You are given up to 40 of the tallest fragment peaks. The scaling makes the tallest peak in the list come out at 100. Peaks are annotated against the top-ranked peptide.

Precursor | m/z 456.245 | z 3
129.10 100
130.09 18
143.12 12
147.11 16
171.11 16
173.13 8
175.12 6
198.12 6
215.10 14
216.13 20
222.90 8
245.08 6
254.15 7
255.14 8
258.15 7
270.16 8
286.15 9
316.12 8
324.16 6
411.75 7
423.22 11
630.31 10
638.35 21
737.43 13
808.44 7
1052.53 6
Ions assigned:
- y1, 147.11
- y3, 423.22
- y5, 638.35
- y6, 737.43
- y7, 808.44
- y9, 1052.53
- b2, 216.13
- b6, 630.31
- y1-H2O, 129.10
- y2-H2O, 258.15
- b2-H2O, 198.12
Peptide candidates:
  SKVDEAVSKFEK	99%
Modified residues: none; Formula: C60H99N15O21; Share of listed intensity explained: 61%; Bond coverage: 7 of 11; Protein's organism: Streptococcus pneumoniae; Order taken from the database: S1-K2, D4-E5, S8-K9, F10-E11

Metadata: Sample source (organism): Streptococcus pneumoniae TIGR4. Recorded for this sample: strain: TIGR4; material: purified 70S ribosome; genotype: wild type; extract: in-gel trypsin digest, three gel slices. Proteins were digested with trypsin. Instrument of acquisition: Q Exactive HF.